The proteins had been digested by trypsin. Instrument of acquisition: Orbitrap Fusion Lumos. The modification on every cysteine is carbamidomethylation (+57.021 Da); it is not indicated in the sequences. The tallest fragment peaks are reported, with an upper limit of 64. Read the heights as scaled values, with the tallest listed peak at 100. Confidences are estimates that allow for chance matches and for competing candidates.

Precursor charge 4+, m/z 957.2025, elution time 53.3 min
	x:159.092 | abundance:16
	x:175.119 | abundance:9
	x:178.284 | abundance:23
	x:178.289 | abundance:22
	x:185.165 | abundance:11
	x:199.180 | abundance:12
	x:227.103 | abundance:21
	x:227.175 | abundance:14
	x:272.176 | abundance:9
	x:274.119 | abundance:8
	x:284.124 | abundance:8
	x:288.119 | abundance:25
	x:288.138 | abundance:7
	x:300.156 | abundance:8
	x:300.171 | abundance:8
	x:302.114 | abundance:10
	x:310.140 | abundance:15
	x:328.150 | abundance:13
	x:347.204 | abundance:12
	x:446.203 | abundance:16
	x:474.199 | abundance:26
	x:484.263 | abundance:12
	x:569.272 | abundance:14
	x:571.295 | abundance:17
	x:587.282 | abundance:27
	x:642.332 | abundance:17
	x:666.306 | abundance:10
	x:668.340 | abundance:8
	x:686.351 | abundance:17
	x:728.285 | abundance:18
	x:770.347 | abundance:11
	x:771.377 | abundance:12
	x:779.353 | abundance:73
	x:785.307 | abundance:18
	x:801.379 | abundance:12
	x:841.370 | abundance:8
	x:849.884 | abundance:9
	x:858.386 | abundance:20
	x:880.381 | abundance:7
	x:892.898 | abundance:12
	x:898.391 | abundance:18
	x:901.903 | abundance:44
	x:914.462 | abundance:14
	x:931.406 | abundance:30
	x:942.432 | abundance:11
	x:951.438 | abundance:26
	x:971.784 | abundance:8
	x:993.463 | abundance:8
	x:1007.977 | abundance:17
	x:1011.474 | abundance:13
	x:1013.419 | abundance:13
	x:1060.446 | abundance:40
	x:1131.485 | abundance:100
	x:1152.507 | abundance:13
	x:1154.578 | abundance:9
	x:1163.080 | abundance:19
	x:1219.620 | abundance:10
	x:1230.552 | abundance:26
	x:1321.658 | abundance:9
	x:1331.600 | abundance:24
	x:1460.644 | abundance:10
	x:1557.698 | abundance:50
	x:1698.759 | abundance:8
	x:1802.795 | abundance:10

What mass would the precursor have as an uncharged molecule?
3824.781 Da [(m/z − 1.00728) × 4].

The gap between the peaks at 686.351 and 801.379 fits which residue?
Delta = 115.028; match: aspartate (D) (residue mass 115.027).

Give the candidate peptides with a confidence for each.
TADWIVDLGPEGGSGGGEILVSGTPETVAECEASHTAR
Certainty: near certain

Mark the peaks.
y1 +R at 175.12, y3 +TA at 347.20, y4 +H at 484.26, y5 +S at 571.30, y6 +A at 642.33, y7 +E at 771.38, y8 +C at 931.41, y9 +E at 1060.45, y10 +A at 1131.49, y11 +V at 1230.55, y12 +T at 1331.60, y12²⁺ at 666.31, y13 +E at 1460.64, y14 +P at 1557.70, y14²⁺ at 779.35, y16²⁺ +GT at 858.39, y17 +S at 1802.80, y17²⁺ at 901.90, y18²⁺ +V at 951.44, y19²⁺ +L at 1007.98, b3 +TAD at 288.12, b4 +W at 474.20, b5 +I at 587.28, b6 +V at 686.35, b7 +D at 801.38, b8 +L at 914.46, b18 at 1698.76, y14-H2O²⁺ at 770.35, y17-H2O²⁺ at 892.90, y18-H2O²⁺ at 942.43, b5-H2O at 569.27, b6-H2O at 668.34, a4 at 446.20, int(IL-CO) at 199.18, int(PE) at 227.10, int(IL) at 227.18, int(WI-CO) at 272.18, int(DW-CO) at 274.12, int(GPE) at 284.12, int(GEI) at 300.16, int(WI) at 300.17, int(DW) at 302.11, int(TPE-H2O) at 310.14, int(TPE) at 328.15, Imm-W at 159.09

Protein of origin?
UvrABC system protein A (uvrA, Q8X5U9), residues 897 to 934.

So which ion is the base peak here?
That's y10 at m/z 1131.485, in other words the last 10 residues (AECEASHTAR), charge 1+.